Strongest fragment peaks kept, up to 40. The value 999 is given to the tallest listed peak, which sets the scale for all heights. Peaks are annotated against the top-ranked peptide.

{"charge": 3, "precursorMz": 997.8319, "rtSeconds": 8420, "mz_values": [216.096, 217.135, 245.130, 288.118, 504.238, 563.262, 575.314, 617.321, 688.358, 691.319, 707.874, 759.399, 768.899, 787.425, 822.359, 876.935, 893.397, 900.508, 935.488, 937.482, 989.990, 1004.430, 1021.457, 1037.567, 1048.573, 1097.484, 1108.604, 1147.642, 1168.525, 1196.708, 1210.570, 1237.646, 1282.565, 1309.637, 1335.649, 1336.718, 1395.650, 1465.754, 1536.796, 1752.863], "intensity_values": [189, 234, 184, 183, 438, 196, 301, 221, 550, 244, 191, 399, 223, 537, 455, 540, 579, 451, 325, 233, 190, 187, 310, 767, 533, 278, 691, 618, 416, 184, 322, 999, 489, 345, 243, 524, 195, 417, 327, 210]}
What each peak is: 563.262 -> y5; 691.319 -> y6; 822.359 -> y7; 893.397 -> y8; 1021.457 -> y9; 1168.525 -> y10; 1282.565 -> y11; 1395.650 -> y12; 935.488 -> b9; 1048.573 -> b10; 1147.642 -> b11; 1004.430 -> y9-17; 288.118 -> internal-DTA
First choice: LVTVVHGNDLVNTSFLNFQAMQEDTAK, very likely
Theoretical neutral mass: 2990.4808 Da; Precursor error: -2.3 ppm; Share of listed intensity explained: 32%; Bonds covered: 11 of 26; From protein: 1-phosphatidylinositol 4,5-bisphosphate phosphodiesterase (PLCB3, A0A671Z1H4); Position in protein: 113-139; Neutral mass: 2990.474 Da; Order taken from the database: L1-D9, N12-F15, E23-K27

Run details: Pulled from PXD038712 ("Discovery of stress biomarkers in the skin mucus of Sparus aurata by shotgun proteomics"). Source organism: Sparus aurata. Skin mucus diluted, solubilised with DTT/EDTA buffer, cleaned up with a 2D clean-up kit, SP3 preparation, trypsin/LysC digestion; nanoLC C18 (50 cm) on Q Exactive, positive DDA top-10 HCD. Experimental condition: material: skin mucus; treatment: hypoxia. Digestion of the proteins employed trypsin. Acquisition was done on Q Exactive.